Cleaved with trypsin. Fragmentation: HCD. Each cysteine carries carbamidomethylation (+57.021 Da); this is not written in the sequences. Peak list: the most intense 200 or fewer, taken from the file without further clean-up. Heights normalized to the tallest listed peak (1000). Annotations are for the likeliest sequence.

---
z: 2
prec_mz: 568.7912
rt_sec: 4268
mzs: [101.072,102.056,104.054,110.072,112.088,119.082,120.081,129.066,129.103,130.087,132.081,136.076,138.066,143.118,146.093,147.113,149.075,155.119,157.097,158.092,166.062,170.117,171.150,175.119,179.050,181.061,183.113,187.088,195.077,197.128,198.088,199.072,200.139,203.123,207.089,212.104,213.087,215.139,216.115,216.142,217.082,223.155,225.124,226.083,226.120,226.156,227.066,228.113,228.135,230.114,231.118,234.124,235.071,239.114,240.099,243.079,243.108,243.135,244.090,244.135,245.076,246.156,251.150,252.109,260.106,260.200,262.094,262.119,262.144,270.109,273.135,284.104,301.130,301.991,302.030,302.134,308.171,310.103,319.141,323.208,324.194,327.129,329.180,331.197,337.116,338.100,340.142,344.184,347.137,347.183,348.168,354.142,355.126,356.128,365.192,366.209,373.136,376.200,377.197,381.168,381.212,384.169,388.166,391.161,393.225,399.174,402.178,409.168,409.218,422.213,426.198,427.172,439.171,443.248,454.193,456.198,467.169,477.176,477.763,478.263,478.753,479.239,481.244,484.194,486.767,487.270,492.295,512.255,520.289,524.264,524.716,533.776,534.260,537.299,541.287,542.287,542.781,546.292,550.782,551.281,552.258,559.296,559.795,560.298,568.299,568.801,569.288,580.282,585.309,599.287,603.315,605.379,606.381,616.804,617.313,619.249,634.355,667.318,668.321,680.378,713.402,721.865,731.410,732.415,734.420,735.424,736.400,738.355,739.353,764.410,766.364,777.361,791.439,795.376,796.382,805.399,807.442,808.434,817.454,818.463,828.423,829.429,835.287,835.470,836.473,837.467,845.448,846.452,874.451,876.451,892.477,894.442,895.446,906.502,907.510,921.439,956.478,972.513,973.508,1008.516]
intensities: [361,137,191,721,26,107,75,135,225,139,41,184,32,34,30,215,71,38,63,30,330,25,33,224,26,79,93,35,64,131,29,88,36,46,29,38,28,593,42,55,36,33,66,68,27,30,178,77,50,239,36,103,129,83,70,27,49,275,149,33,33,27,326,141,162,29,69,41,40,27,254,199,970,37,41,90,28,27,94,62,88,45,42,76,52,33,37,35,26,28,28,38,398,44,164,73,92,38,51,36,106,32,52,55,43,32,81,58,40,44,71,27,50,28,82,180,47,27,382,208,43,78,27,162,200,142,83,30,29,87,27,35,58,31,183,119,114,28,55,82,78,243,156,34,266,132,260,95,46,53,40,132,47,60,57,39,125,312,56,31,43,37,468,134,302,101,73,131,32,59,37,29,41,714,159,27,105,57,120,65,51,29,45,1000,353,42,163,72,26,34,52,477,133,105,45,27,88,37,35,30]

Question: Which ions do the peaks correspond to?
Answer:
y1+ +R 175.12
y2+ +W[Trp->Kynurenin] 365.19
y3+ +N 479.24
y4+ +T 580.28
y5+ +S 667.32
y6+ +A 738.36
y7+ +G 795.38
y8+ +V 894.44
b2+ +EI 243.14
y1-NH3+ 158.09
y2-H2O+ 347.18
y2-NH3+ 348.17
y7-H2O+ 777.36
b2-H2O+ 225.12
b3-H2O+ 324.19
b4-H2O+ 381.21
a1+ 102.06
a2+ 215.14
int VGA 228.14
Imm-R-NH3 112.09
a2+ iso1 216.14
b2+ iso1 244.14
y5+ iso1 668.32
y6+ iso1 739.35
y7+ iso1 796.38
y8+ iso1 895.45

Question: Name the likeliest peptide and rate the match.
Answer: EIVGASTNW[Trp->Kynurenin]R (0.90)

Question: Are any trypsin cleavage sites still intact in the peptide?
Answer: Count: 0.

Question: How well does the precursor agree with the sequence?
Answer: Calculation gives m/z 568.7884, hence an error of +5.0 ppm.

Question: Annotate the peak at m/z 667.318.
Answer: m/z 667.318, ion y5+, the last 5 residues (STNWR), charge 1+.

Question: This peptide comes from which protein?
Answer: Acyl-coenzyme A thioesterase 9, mitochondrial (ACOT9, Q9Y305), residues 46 to 55.